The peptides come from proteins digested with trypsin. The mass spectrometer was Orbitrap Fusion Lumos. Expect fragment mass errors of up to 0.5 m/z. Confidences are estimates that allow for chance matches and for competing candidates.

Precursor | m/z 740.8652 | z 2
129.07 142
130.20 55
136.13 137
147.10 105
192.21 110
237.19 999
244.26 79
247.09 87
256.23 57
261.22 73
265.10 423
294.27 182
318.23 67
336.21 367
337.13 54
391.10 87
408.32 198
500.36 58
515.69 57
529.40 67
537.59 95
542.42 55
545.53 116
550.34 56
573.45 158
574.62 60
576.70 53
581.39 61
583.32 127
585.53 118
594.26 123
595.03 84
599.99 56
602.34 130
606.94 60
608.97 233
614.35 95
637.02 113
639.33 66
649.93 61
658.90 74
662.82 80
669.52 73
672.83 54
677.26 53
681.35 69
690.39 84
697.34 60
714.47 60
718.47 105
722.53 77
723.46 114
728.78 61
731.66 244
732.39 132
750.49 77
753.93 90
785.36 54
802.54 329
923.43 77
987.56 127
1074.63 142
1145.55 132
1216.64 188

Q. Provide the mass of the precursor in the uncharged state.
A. The m/z less the proton mass (1.00728), all multiplied by 2, is 1479.716 Da.

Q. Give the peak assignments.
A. 136.13: imm. Y | 147.10: y1 | 237.19: a2 | 247.09: b2-H2O | 265.10: b2 | 294.27: y2 | 318.23: b3-H2O | 336.21: b3 | 408.32: y3 | 545.53: y4 | 573.45: y10^2 | 602.34: y5 | 608.97: y11^2 | 690.39: y12^2 | 714.47: y6-NH3 | 722.53: a7 | 750.49: b7 | 785.36: y7-NH3 | 802.54: y7 | 987.56: y8 | 1074.63: y9 | 1145.55: y10 | 1216.64: y11

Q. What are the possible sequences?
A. TYAASK(cam)AEGHNFK (highly likely)

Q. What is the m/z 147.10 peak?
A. m/z: 147.10 | Ion: y1 | Description: the last residue (K), charge 1+

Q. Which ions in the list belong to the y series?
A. y1, y2, y3, y4, y5, y7, y8, y9, y10, y11 and y12.